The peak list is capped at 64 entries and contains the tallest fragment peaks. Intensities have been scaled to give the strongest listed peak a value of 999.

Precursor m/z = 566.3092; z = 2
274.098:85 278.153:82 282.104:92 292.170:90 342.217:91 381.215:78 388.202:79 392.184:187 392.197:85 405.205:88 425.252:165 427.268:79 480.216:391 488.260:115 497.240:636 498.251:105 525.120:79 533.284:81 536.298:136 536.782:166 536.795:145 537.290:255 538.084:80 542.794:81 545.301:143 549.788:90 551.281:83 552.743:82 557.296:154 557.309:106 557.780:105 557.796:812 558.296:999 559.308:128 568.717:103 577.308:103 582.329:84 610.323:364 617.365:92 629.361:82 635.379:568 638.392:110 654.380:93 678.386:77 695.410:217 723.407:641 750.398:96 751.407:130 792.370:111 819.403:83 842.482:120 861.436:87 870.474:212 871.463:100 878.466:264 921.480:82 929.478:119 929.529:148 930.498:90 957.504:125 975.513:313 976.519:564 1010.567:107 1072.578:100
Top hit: RPQDILFSR
How sure: firm, 99%
Modifications: none; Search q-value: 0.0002; Residues the ladder does not order: Q3-D4
Interpreted peaks: 558.30 -> prec-NH3^2+ 13C; 557.80 -> prec-NH3^2+; 723.41 -> b6; 497.24 -> b4; 635.38 -> y5; 480.22 -> b4-NH3; 610.32 -> b5; 975.51 -> y8; 878.47 -> y7; 695.41 -> a6; 870.47 -> b7; 392.18 -> y3-NH3; 957.50 -> b8; 842.48 -> a7; 488.26 -> y8^2+; 557.31 -> prec-H2O^2+; 617.37 -> y5-H2O; 861.44 -> y7-NH3; 582.33 -> a5

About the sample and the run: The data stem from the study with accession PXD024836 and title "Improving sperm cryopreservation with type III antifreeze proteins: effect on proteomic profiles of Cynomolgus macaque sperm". Conditions of this sample: organism: Macaca fascicularis; material: sperm. The digestion used trypsin. Analysis was carried out on timsTOF Pro.